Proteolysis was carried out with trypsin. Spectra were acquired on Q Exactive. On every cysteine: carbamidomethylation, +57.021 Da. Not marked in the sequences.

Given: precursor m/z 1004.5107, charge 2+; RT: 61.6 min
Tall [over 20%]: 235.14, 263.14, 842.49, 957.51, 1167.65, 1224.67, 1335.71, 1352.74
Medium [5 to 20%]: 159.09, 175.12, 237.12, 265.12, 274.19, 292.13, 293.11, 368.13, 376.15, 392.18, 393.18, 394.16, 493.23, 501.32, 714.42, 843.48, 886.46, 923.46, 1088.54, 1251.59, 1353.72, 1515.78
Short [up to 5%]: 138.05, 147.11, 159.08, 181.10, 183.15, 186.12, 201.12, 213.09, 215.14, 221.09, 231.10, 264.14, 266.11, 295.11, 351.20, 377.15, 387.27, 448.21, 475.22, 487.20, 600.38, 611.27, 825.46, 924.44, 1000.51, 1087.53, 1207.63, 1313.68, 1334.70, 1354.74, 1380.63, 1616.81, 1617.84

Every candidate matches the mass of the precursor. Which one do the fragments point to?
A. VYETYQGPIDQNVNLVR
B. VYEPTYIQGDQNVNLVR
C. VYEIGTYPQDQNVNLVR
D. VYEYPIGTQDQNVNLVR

Candidate A.

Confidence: very high, 99%
Annotated peaks:
m/z 175.12: y(1)
m/z 213.09: int. ET-H2O
m/z 231.10: int. ET
m/z 235.14: a(2)
m/z 237.12: int. TY-CO
m/z 263.14: b(2)
m/z 265.12: int. TY
m/z 274.19: y(2)
m/z 292.13: int. YQ
m/z 293.11: int. YE
m/z 376.15: int. YET-H2O
m/z 387.27: y(3)
m/z 392.18: b(3)
m/z 393.18: int. TYQ
m/z 394.16: int. YET
m/z 475.22: b(4)-H2O
m/z 493.23: b(4)
m/z 501.32: y(4)
m/z 600.38: y(5)
m/z 714.42: y(6)
m/z 825.46: y(7)-NH3
m/z 842.49: y(7)
m/z 957.51: y(8)
m/z 1167.65: y(10)
m/z 1207.63: y(11)-NH3
m/z 1224.67: y(11)
m/z 1334.70: y(12)-H2O
m/z 1335.71: y(12)-NH3
m/z 1352.74: y(12)
m/z 1515.78: y(13)
m/z 1616.81: y(14)